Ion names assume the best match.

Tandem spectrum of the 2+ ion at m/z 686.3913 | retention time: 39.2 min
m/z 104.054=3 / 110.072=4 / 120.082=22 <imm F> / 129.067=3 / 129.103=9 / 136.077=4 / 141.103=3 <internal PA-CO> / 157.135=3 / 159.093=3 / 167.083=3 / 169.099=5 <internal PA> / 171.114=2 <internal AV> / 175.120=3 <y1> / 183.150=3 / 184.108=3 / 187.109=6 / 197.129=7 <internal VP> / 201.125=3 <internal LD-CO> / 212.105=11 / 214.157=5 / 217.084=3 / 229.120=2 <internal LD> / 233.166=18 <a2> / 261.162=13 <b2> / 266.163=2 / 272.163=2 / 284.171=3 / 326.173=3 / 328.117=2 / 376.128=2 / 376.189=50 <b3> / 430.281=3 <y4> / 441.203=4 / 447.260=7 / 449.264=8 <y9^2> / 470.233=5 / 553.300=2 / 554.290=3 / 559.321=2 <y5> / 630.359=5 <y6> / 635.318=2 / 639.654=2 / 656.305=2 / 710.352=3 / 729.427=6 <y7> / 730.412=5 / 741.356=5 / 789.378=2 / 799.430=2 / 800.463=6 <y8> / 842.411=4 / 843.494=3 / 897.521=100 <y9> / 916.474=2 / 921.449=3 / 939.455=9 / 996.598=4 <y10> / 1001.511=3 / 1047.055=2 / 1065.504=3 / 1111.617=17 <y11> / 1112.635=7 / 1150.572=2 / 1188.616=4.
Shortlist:
* FLDVPAVAELAAR (confident)
PTMs: none
Intensity explained: 63%
Cleavages seen: 9 of 12
Neutral mass: 1370.768 Da
Further peaks fit a co-eluting peptide: LASEELAELLER (2+), giving b3 272.163, y6 730.412, y7 843.494, y10 1188.616

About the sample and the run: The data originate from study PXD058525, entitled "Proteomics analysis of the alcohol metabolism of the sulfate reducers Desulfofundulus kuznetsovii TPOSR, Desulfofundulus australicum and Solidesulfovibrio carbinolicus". The sample: material: cells; genotype: wild type; treatment: electron donor: methanol; dose: 20 mM; medium: sulfate basal medium with cobalt and vitamin B12; time: mid-exponential phase. Digestion protease: trypsin. Setup: Orbitrap Exploris 480, HCD.